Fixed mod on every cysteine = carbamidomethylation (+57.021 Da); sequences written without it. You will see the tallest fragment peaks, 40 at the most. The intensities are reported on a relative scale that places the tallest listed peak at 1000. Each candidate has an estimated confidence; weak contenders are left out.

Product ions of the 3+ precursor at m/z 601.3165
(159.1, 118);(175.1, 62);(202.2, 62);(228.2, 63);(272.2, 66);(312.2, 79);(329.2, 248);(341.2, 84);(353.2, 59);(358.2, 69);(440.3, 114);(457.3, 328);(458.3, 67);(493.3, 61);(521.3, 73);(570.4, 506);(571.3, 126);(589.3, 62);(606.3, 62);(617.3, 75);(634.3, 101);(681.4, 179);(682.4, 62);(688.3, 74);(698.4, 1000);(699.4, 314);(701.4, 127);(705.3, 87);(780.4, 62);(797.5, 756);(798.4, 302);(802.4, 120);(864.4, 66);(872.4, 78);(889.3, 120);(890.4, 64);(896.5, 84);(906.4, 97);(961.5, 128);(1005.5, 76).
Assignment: WGNYLASNVVQIQGPR [99%]
Molecular formula: C81H124N24O23
Matched intensity: 86%
Backbone bonds with an ion: 12 of 15
Observed mass: 1800.928 Da
Residues whose order the peaks leave open: W1-N3, S7-N8
Fragment assignments:
- y6, 698.4
- y7, 797.5
- y5, 570.4
- y4, 457.3
- y6 M+1, 699.4
- y7 M+1, 798.4
- y3, 329.2
- y6-NH3, 681.4
- y5 M+1, 571.3
- b8-NH3, 889.3
- immonium W, 159.1
- y4-NH3 or y8-NH3^2+, 440.3
- b5, 634.3
- b8, 906.4
- b6, 705.3
- y8, 896.5
- y3-NH3, 312.2
- b9, 1005.5
- b5-NH3, 617.3
- b6-NH3, 688.3
- b4, 521.3
- b3, 358.2
- y4 M+1, 458.3
- y2, 272.2
- b8-NH3 M+1, 890.4
- a5, 606.3
- y1, 175.1
- y6-NH3 M+1, 682.4
- a4, 493.3
- b6^2+, 353.2

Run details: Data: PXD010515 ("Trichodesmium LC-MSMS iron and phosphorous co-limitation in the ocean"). Derived from Trichodesmium erythraeum IMS101. Conditions of this sample: strain: IMS101. Digestion of the proteins employed trypsin. Spectra were acquired on Orbitrap Fusion. Expect fragment mass errors of up to 0.5 m/z.